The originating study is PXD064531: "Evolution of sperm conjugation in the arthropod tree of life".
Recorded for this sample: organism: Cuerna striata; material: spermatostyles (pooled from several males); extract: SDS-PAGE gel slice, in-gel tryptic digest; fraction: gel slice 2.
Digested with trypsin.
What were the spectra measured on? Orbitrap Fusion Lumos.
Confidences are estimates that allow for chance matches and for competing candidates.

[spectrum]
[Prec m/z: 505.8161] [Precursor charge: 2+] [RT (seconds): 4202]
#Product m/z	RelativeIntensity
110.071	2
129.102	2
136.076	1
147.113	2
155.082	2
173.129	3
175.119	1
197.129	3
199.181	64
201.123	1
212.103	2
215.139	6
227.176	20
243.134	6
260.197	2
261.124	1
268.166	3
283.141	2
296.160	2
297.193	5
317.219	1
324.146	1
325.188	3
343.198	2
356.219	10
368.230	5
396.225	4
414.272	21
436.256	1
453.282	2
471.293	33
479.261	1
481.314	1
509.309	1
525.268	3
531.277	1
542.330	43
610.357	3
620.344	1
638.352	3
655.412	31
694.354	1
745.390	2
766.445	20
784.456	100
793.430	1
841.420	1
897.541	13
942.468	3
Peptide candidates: {"LIEIAGPGLK": "confident"}
Formula: C47H83N11O13
Bonds covered: 9 of 9
Protein: Cytosol aminopeptidase (g.16878, A0A1B6FFC7)
Fragment matches: 129.102 -> y1-H2O+ | 147.113 -> y1+ | 155.082 -> internal-GP | 199.181 -> a2+ | 212.103 -> internal-GPG | 215.139 -> internal-IE-CO | 227.176 -> b2+ | 243.134 -> internal-IE | 260.197 -> y2+ | 268.166 -> internal-PGL | 283.141 -> internal-AGPG | 317.219 -> y3+ | 325.188 -> internal-GPGL | 356.219 -> b3+ | 414.272 -> y4+ | 471.293 -> y5+ | 542.330 -> y6+ | 655.412 -> y7+ | 766.445 -> y8-H2O+ | 784.456 -> y8+ | 897.541 -> y9+